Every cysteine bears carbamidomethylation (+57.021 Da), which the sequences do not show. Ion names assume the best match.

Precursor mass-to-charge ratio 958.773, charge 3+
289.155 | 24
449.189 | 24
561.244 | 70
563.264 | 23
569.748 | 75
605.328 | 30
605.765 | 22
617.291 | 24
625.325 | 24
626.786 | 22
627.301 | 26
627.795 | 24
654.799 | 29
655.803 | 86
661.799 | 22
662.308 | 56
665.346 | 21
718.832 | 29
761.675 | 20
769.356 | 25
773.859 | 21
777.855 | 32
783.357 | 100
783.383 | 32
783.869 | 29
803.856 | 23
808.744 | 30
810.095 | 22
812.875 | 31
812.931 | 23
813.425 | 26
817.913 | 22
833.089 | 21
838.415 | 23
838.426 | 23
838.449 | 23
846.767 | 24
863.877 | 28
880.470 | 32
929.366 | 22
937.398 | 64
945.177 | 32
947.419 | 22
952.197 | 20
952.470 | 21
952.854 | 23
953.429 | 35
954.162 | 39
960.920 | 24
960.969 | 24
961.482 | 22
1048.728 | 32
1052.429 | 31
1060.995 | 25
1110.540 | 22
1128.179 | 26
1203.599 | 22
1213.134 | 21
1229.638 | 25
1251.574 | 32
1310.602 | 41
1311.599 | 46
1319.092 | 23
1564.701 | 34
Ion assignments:
449.189 y3 +CNR
937.398 y7
1310.602 y10 +PIY
655.803 y10^2
569.748 b10^2
1251.574 b11 +I
661.799 b12^2 +A
718.832 b13^2 +N
1564.701 b14 +Q
803.856 y13-NH3^2
617.291 b11-H2O^2
773.859 b14-H2O^2
1311.599 y10 M+1
Interpretation: DLQMHDPETAIANQPIYNCLTCNR - high
Modified residues: only the fixed ones; Chemical formula: C119H188N36O41S3; Explained intensity: 26%; Bond coverage: 7 of 23; Taxon: Candidatus Lokiarchaeum; Measured neutral mass: 2873.297 Da; Residues the ladder does not order: D1-A10, P15-Y17, N18-T21, C22-R24

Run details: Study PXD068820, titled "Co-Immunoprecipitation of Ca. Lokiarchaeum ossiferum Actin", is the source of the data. The material is from Candidatus Lokiarchaeum ossiferum. Sample details: material: formaldehyde-crosslinked cell lysate; treatment: anti-Lokiactin antibody pull-down; extract: immunoprecipitation, on-bead digest. Enzymatic digestion was performed using trypsin. MS/MS acquired on timsTOF HT.